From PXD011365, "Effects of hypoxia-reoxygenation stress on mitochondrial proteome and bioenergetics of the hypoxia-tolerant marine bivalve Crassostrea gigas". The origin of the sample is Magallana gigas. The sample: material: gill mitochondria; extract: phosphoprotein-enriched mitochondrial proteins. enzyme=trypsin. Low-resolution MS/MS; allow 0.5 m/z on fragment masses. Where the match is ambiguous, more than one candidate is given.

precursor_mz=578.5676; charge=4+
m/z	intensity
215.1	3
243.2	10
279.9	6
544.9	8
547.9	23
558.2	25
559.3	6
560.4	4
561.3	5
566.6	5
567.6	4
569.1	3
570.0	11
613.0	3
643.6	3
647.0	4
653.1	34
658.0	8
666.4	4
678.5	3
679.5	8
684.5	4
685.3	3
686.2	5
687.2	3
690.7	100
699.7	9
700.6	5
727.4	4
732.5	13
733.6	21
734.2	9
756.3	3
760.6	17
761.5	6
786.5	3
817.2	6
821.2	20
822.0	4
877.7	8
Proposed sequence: IELPILIGTHHMGLDIPENAK 0.99
Modified residues: none | Chemical formula: C104H171N27O30S | Mass error: +0.3 ppm | Intensity explained: 69% | Bonds covered: 10 of 20 | Observed mass: 2310.241 Da | Residues whose order the peaks leave open: P4-I5, G8-M12, G13-L14, P17-K21
Peak labels: 215.1 -> a2, 243.2 -> b2, 547.9 -> b15(3+), 558.2 -> y5, 559.3 -> y5 13C, 566.6 -> b5, 653.1 -> y18(3+), 678.5 -> b12(2+), 679.5 -> b6, 690.7 -> y19(3+), 733.6 -> y20(3+), 760.6 -> y14(2+), 786.5 -> y7, 817.2 -> y15(2+), 821.2 -> b15(2+), 877.7 -> b16(2+)